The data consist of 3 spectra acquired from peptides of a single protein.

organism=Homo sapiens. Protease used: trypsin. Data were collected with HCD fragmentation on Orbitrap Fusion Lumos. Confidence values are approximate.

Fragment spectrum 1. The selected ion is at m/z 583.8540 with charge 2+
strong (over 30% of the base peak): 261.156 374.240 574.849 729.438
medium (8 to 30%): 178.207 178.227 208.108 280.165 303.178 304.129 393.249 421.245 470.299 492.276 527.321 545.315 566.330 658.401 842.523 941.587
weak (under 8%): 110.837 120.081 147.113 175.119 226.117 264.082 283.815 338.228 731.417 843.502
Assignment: QPVLAIK[GG]GAR
Assignment confidence: near certain
Fragment ions:
mz,ion
175.12,y1
303.18,y3
545.32,y4
658.40,y5
729.44,y6
842.52,y7
941.59,y8
226.12,b2
208.11,b2-H2O
421.25,b4-NH3
492.28,b5-NH3
574.85,prec-H2O^2

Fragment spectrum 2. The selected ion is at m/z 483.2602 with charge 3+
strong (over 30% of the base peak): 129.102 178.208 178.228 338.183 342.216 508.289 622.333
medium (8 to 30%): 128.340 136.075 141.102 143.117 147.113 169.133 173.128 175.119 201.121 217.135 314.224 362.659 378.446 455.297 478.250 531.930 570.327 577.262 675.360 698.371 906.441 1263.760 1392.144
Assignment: K[GG]VIDQQNGLYR
Assignment confidence: near certain
Fragment ions:
mz,ion
175.12,y1
338.18,y2
508.29,y4
622.33,y5
342.22,b2
455.30,b3
570.33,b4
314.22,a2
136.08,imm. Y

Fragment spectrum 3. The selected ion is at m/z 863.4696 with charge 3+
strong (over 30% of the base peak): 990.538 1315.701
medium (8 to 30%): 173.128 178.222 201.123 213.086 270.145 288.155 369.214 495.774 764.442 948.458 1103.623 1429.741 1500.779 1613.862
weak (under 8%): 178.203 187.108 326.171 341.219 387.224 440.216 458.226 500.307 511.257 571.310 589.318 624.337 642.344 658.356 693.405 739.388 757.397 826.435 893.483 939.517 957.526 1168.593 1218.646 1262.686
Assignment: SLSVLSSSTIIANPDIPEAYK[GG]LR
Assignment confidence: near certain
Fragment ions:
mz,ion
693.41,y4
764.44,y5
893.48,y6
990.54,y7
495.77,y7^2
1103.62,y8
1218.65,y9
1315.70,y10
658.36,y10^2
1429.74,y11
1500.78,y12
1613.86,y13
201.12,b2
288.16,b3
387.22,b4
500.31,b5
270.15,b3-H2O
369.21,b4-H2O
957.53,b10-H2O
173.13,a2
187.11,internal-SV
213.09,internal-PD
326.17,internal-PDI
440.22,internal-NPDI

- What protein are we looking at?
  Replication protein A 70 kDa DNA-binding subunit (RPA1, P27694).

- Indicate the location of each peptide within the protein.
  QPVLAIKGAR (373-382), SLSVLSSSTIIANPDIPEAYKLR (390-412), KVIDQQNGLYR (489-499).

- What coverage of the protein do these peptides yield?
  Sequence coverage is 7% (44 of 616 residues).